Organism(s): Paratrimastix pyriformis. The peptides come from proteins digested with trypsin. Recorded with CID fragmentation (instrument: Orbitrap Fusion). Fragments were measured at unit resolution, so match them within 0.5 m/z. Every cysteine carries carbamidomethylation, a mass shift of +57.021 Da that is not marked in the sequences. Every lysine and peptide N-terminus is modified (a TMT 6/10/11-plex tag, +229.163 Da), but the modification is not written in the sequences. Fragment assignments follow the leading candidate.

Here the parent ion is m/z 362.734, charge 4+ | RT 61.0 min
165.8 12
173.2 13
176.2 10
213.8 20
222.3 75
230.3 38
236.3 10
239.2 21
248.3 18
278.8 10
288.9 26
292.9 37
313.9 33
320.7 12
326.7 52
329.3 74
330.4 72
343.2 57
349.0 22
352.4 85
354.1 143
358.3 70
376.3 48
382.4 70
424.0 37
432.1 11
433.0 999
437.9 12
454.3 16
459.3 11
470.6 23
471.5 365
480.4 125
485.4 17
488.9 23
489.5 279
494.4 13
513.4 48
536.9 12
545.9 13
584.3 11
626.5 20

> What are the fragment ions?
  376.3 y1 +K
  513.4 y2 +H
  313.9 y3++ +I
  382.4 y4++ +H
  433.0 y5++ +T
  489.5 y6++ +L
  471.5 b2 +QI
  480.4 y6-H2O++
  352.4 b7-H2O+++

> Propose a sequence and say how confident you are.
QILTHIHK
Posterior probability: 0.99
Also possible: none in contention

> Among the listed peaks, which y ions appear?
y1, y2, y3, y4, y5 and y6.

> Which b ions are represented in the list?
b2.